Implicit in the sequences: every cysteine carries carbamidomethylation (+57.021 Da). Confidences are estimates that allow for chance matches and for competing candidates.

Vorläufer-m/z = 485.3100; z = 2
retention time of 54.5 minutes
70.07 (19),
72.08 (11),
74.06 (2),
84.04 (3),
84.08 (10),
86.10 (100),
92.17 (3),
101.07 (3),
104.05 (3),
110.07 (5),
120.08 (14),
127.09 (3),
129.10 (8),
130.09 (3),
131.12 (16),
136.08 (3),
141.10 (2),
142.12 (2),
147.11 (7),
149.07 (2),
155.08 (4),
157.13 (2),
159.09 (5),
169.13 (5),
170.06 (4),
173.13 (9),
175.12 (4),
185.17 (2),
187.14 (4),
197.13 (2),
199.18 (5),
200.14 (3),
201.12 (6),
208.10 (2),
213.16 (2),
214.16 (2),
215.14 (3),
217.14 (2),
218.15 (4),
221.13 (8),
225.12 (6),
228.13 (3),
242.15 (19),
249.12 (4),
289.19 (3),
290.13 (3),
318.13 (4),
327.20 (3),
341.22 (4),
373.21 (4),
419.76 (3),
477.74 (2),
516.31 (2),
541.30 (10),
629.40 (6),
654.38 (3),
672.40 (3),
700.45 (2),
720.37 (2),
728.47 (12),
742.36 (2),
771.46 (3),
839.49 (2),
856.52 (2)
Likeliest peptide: LQVINLAAK 0.99
Calculated monoisotopic mass: 968.6019 Da; Mass error: +3.7 ppm; Explained intensity: 56%; Bond coverage: 7 of 8; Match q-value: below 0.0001; Protein match: AP-3 complex subunit beta-2 (Ap3b2, Q9JME5); Residues: 539-547; Organism: Mus musculus
Annotation:
70.07 (19) <unknown>,
72.08 (11) <imm V>,
74.06 (2) <unknown>,
84.04 (3) <imm Q-NH3>,
84.08 (10) <imm K-NH3>,
86.10 (100) <imm L/I>,
92.17 (3) <unknown>,
101.07 (3) <imm Q>,
104.05 (3) <unknown>,
110.07 (5) <unknown>,
120.08 (14) <unknown>,
127.09 (3) <unknown>,
129.10 (8) <y1-H2O>,
130.09 (3) <y1-NH3>,
131.12 (16) <unknown>,
136.08 (3) <unknown>,
141.10 (2) <unknown>,
142.12 (2) <unknown>,
147.11 (7) <y1>,
149.07 (2) <unknown>,
155.08 (4) <unknown>,
157.13 (2) <unknown>,
159.09 (5) <unknown>,
169.13 (5) <unknown>,
170.06 (4) <unknown>,
173.13 (9) <unknown>,
175.12 (4) <unknown>,
185.17 (2) <int VI-CO>,
187.14 (4) <unknown>,
197.13 (2) <unknown>,
199.18 (5) <unknown>,
200.14 (3) <y2-H2O>,
201.12 (6) <y2-NH3>,
208.10 (2) <unknown>,
213.16 (2) <int VI>,
214.16 (2) <a2>,
215.14 (3) <unknown>,
217.14 (2) <unknown>,
218.15 (4) <y2>,
221.13 (8) <unknown>,
225.12 (6) <b2-NH3>,
228.13 (3) <int QV>,
242.15 (19) <b2>,
249.12 (4) <unknown>,
289.19 (3) <y3>,
290.13 (3) <unknown>,
318.13 (4) <unknown>,
327.20 (3) <int VIN>,
341.22 (4) <b3>,
373.21 (4) <unknown>,
419.76 (3) <unknown>,
477.74 (2) <unknown>,
516.31 (2) <y5>,
541.30 (10) <unknown>,
629.40 (6) <y6>,
654.38 (3) <unknown>,
672.40 (3) <unknown>,
700.45 (2) <unknown>,
720.37 (2) <unknown>,
728.47 (12) <y7>,
742.36 (2) <unknown>,
771.46 (3) <unknown>,
839.49 (2) <y8-NH3>,
856.52 (2) <y8>

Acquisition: Material from Mus musculus was analysed. The study tests a simple gas-curtain device (NanoBlow) that keeps contaminant ions out of the mass spectrometer inlet during nanoLC-MS. A mouse brain tryptic digest was injected repeatedly at two peptide loads to follow contaminant build-up and peptide identifications over many injections. Experimental condition: material: brain tryptic digest; dose: 100 ng peptide injected. The proteins had been digested by trypsin. How were the spectra acquired? On Q Exactive, using HCD.